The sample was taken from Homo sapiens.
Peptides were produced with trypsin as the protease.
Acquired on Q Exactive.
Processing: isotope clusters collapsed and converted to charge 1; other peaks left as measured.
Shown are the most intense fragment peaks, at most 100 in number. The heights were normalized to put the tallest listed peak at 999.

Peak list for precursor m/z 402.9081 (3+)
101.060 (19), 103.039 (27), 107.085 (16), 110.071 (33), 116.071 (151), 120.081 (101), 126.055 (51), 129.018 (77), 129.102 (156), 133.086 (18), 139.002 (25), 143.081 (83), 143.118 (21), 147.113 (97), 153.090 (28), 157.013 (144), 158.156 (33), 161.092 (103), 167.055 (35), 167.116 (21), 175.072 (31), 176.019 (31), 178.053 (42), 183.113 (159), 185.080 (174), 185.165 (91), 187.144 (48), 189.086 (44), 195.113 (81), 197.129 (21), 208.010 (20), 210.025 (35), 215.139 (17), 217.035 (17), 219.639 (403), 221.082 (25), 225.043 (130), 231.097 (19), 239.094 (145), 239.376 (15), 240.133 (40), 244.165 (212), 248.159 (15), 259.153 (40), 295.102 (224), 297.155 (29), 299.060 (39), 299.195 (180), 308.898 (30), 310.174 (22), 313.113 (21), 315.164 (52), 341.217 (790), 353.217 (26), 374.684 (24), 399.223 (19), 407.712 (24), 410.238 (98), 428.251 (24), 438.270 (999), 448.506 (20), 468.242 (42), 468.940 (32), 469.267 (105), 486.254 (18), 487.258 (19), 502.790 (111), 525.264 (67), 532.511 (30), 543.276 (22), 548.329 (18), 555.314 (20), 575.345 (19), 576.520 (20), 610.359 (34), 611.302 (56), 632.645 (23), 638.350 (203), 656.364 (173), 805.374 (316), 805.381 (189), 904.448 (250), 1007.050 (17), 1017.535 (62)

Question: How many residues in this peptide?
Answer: The peptide is 11 residues long.

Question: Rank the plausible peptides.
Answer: EKIDIGLPPPK (confidence 0.90); or EKIDGILPPPK (confidence 0.05)

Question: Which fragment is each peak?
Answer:
y(1)-H2O: 129.102
y(1): 147.113
internal PP-CO: 167.116
internal PP: 195.113
y(4)++: 219.639
b(2)-H2O: 240.133
y(2): 244.165
y(3): 341.217
b(3)-H2O: 353.217
internal IDIG: 399.223
y(8)-NH3++: 410.238
y(4): 438.270
b(4)-H2O: 468.242
b(4): 486.254
b(6)-H2O: 638.350
b(6): 656.364

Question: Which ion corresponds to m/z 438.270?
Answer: That's y(4) at m/z 438.270, in other words the last 4 residues (PPPK), charge 1+.

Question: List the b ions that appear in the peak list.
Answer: b4 and b6.

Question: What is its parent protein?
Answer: Large ribosomal subunit protein mL38 (MRPL38, Q96DV4), residues 86 to 96.